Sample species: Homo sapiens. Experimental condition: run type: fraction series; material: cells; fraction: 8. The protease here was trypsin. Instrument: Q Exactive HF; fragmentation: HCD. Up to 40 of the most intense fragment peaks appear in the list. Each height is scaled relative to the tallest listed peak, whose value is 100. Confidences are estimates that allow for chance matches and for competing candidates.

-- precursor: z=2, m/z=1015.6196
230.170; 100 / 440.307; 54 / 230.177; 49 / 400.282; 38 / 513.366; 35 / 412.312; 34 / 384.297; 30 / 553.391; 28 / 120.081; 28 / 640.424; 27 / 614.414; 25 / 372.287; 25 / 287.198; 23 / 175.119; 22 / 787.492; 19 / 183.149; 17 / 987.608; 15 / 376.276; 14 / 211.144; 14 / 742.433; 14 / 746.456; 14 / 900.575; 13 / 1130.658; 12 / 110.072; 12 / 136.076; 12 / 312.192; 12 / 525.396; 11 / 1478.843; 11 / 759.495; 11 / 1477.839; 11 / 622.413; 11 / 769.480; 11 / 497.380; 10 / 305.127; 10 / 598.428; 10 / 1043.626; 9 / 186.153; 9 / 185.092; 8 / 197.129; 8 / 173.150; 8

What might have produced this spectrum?
(tmt)-PLLSFISPSIPITFLR
Confidence: 0.99

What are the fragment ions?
[(120.081, "Imm-F"), (175.119, "y1"), (230.170, "tag ion"), (312.192, "internal-PIT"), (412.312, "a2"), (440.307, "b2"), (525.396, "a3"), (553.391, "b3"), (622.413, "b4-18"), (640.424, "b4"), (746.456, "y6"), (759.495, "a5"), (769.480, "b5-18"), (787.492, "b5"), (900.575, "b6"), (987.608, "b7"), (1043.626, "y9"), (1130.658, "y10"), (1477.839, "y13"), (1478.843, "y13 isotope")]

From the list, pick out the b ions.
b2, b3, b4, b5, b6 and b7.

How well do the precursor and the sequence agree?
The computed m/z is 1015.6162; the error is therefore +3.3 ppm.

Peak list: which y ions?
y1, y6, y9, y10 and y13.